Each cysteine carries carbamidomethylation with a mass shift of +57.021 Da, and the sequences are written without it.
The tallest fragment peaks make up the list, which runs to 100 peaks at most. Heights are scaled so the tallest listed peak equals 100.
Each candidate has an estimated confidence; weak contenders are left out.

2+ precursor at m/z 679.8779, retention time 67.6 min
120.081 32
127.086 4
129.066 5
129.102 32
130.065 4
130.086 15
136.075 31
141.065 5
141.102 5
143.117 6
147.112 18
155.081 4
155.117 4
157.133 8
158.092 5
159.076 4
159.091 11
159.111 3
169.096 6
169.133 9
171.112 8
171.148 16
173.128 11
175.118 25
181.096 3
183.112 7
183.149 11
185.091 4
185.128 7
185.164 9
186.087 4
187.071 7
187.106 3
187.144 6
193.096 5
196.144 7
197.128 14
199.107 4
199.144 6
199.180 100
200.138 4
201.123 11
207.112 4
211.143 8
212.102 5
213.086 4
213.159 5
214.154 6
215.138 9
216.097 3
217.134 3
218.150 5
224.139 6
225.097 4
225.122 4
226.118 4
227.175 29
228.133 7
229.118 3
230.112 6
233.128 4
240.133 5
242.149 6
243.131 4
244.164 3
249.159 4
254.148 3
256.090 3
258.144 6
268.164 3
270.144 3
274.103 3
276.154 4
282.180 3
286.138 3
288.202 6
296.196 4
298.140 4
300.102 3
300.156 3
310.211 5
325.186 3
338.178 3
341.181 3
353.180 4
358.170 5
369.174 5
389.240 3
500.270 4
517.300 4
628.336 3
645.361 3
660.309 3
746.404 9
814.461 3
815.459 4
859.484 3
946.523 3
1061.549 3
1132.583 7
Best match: LIADSITQQLEK
Estimated probability: 0.99
PTMs: none | Calculated mass: 1357.7453 Da | Share of listed intensity explained: 35% | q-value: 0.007 | Protein match: Small ribosomal subunit protein uS3 (rpsC, A0ABX1TXF7) | Location: 115-126 | Measured neutral mass: 1357.741 Da | Order not fixed by the main ion series: none
Marked peaks:
- 199.180: a2+
- 129.102: y1-H2O+
- 227.175: b2+
- 147.112: y1+
- 130.086: y1-NH3+
- 746.404: y6+
- 1132.583: y10+
- 258.144: y2-H2O+
- 358.170: int. TQQ
- 500.270: b5+
- 517.300: y4+
- 276.154: y2+
- 389.240: y3+
- 256.090: int. ADS-H2O
- 859.484: y7+
- 946.523: y8+
- 274.103: int. ADS
- 300.156: int. IAD
- 645.361: y5+
- 1061.549: y9+
- 628.336: y5-NH3+

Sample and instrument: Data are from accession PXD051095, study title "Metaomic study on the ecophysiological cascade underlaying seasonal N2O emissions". Sample details: organism: wastewater treatment plant microbial community; extract: total protein, tryptic peptides. The protein sample was treated with trypsin for digestion. Setup: Q Exactive Plus, HCD.